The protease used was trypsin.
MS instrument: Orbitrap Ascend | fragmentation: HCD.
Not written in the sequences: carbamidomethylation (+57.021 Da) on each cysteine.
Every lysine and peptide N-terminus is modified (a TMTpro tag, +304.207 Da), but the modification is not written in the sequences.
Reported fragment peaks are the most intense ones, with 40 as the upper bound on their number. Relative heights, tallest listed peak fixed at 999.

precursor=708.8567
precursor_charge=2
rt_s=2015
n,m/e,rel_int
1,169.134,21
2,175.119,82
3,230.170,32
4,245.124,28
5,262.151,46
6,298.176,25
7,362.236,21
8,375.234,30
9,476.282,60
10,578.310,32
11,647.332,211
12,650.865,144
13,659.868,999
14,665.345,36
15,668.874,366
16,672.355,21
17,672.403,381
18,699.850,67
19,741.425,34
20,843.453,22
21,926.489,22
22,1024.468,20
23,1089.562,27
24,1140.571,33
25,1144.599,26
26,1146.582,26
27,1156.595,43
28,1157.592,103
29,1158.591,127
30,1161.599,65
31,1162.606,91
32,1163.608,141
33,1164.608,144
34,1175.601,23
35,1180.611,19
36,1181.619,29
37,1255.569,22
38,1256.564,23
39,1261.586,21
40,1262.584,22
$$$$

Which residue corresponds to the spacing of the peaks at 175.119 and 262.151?
The gap amounts to 87.032; the matching residue is serine (S) at residue mass 87.032.

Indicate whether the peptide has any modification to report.
Yes, the peptide has phosphorylation on S4.

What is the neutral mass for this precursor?
Multiplying (m/z − 1.00728) by 2 gives a neutral mass of 1415.699 Da.

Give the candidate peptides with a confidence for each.
GSES(+79.97)PVTISR
P(correct): 99%

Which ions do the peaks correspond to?
175.119 (y1); 245.124 (y2-NH3); 262.151 (y2); 298.176 (int(PVT)); 362.236 (b1); 375.234 (y3); 476.282 (y4); 578.310 (b3); 647.332 (b4-H3PO4); 659.868 (precursor-H3PO4++); 672.403 (y6); 699.850 (precursor-H2O++); 741.425 (y7-H3PO4); 843.453 (b6-H3PO4); 1024.468 (b7-H2O)

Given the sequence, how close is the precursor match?
Taking 708.8564 as the calculated m/z, the error equals +0.4 ppm.

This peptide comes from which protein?
Isoform alpha of Phosphatidylinositol 3,4,5-trisphosphate 3-phosphatase and dual-specificity protein phosphatase PTEN (PTEN, P60484-2), residues 21 to 30.

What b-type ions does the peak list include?
b1 and b3.

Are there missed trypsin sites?
No site was missed.